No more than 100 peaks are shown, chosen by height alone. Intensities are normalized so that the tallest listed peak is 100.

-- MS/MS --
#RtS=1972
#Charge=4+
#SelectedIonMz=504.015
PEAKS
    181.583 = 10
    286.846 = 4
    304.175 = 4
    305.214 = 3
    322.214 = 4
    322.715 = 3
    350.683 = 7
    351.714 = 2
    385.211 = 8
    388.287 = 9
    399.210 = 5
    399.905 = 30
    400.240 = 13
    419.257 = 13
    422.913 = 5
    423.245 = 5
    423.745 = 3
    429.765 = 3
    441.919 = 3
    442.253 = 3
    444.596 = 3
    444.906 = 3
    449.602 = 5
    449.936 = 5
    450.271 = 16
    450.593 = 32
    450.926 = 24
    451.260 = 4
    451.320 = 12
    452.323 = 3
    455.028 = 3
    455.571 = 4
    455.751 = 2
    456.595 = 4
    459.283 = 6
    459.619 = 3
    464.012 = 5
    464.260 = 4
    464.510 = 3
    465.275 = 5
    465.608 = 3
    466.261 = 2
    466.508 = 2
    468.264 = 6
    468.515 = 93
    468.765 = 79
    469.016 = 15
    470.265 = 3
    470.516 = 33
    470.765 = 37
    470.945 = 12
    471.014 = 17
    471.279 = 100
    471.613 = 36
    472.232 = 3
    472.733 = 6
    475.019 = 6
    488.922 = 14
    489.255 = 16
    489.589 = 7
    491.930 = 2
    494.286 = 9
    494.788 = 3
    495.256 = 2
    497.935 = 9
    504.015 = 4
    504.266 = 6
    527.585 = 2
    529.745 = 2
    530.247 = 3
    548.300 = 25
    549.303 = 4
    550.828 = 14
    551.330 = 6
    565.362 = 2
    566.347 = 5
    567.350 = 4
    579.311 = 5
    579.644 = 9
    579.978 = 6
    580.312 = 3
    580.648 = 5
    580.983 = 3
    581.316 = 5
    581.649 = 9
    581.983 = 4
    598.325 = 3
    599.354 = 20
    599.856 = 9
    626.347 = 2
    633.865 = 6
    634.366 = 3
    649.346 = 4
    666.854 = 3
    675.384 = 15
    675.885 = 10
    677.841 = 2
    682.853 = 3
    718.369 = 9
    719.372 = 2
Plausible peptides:
* [+304.2071]-NETS[+79.9663]PLERHNK[+304.2071]: 99%
Mods: a TMTpro tag on the N-terminus, phosphorylation on S4 and a TMTpro tag on K11
Elemental formula: C70[13C]14H140N21[15N]4O29P
From protein: AP2 domain transcription factor, putative (PF3D7_0613800, C6KSY0)
Position in protein: 826-836
Taxon: Plasmodium falciparum
Precursor neutral mass: 2012.031 Da
Residues whose order the peaks leave open: none
Fragment matches:
286.846 y4³⁺
305.214 intact tag
351.714 y3²⁺
399.905 y7³⁺
400.240 y7³⁺ 13C
419.257 b1
429.765 y4²⁺
451.320 y1
452.323 y1 13C
455.571 y8³⁺
489.255 y9³⁺
489.589 y9³⁺ 13C
494.286 y5²⁺
494.788 y5²⁺ 13C
504.015 p⁴⁺
504.266 p⁴⁺ 13C
548.300 b2
549.303 b2 13C
550.828 y6²⁺
551.330 y6²⁺ 13C
565.362 y2
599.354 y7²⁺
599.856 y7²⁺ 13C
633.865 y8-H3PO4²⁺
634.366 y8-H3PO4²⁺ 13C
649.346 b3
682.853 y8²⁺
718.369 b4-H3PO4
719.372 b4-H3PO4 13C

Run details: Sample from Plasmodium falciparum 3D7. Conditions of this sample: strain: 3D7; material: schizonts; treatment: compound 2 for 2 h then washout for 15 min; extract: phosphopeptides (SMOAC TiO2 and Fe-NTA), high pH reversed-phase fraction; tmt mix: PKG-GFP control, pkg T695A and pkg T695E lines (rapamycin treated), 3 biological x 2 technical replicates; fraction: 4. Digestion was done with trypsin. The fragmentation method was CID, and the measurements were made on Orbitrap Eclipse.